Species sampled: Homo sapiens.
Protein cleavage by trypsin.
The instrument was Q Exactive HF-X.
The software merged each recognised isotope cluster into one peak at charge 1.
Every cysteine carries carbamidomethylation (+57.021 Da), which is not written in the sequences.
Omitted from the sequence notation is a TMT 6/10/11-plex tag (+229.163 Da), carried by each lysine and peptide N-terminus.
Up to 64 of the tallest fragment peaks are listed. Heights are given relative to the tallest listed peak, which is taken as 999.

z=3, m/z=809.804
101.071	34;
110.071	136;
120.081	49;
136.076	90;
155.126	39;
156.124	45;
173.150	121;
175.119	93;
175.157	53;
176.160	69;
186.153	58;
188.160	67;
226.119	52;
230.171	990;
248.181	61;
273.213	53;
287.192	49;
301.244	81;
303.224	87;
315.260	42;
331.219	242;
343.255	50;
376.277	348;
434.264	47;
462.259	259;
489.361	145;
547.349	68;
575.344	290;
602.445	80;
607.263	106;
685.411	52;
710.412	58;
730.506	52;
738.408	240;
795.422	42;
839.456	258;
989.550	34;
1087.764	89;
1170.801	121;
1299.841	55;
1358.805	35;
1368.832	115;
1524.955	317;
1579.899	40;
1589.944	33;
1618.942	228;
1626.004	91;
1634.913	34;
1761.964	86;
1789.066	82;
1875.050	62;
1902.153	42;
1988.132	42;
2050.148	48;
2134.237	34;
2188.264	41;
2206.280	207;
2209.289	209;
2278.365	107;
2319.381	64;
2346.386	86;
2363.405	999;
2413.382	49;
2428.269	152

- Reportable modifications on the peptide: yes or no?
  Yes. Modification list: oxidation on M9.

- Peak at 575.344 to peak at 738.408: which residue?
  Gap of 163.064 observed, consistent with residue mass 163.063 for tyrosine (Y).

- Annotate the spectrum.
    376.277 y1 +K
  489.361 y2 +I
  602.445 y3 +I
  730.506 y4 +Q
  1087.764 y5 +K
  331.219 b1 +T
  462.259 b2 +M
  575.344 b3 +L
  738.408 b4 +Y
  839.456 b5 +T
  1170.801 y6-64
  1299.841 y7-64
  1524.955 y9-64
  1626.004 y10-64
  1789.066 y11-64
  1902.153 y12-64
  1761.964 b11-64
  1875.050 b12-64
  1988.132 b13-64
  303.224 a1
  434.264 a2
  547.349 a3
  710.412 a4
  101.071 Q immonium
  136.076 Y immonium
  230.171 tag ion

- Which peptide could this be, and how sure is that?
  TMLYTPQEM(ox)KQIIK
Confidence in the match: 99%

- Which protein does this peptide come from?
  RuvB-like 1 (RUVBL1, Q9Y265), residues 363 to 376.

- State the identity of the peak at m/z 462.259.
  For m/z 462.259, the assignment is b2: the first 2 residues (TM), charge 1+.

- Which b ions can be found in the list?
  b1, b2, b3, b4 and b5.

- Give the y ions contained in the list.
  y1, y2, y3, y4 and y5.